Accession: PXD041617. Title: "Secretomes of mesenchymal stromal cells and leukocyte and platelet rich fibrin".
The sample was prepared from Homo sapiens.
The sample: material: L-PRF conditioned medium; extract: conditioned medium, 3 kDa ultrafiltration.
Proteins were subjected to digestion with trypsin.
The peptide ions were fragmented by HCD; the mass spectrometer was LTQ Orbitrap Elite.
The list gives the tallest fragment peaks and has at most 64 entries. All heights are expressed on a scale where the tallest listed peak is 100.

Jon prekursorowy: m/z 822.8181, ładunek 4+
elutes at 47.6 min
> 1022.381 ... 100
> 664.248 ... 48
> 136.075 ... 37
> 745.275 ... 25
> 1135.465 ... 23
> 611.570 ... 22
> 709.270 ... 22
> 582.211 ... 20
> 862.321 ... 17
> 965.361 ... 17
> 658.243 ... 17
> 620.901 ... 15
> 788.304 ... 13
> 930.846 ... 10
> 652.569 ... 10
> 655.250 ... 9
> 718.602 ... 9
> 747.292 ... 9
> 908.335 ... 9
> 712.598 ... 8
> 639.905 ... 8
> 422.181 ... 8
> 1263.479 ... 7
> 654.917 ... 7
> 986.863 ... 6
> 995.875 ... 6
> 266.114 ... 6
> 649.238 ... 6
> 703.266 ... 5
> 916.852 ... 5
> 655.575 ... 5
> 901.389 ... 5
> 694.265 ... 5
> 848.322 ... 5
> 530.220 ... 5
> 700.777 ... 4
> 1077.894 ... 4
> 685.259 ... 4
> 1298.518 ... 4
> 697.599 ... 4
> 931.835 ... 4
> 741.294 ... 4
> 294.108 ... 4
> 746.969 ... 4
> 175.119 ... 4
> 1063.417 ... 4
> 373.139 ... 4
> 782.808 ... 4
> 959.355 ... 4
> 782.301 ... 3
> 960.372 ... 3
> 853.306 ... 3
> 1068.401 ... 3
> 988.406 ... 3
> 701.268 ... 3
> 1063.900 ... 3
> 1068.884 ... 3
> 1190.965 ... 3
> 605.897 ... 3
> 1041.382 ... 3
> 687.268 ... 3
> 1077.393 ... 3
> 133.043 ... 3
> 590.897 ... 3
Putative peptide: no peptide assigned
Precursor neutral mass: 3287.243 Da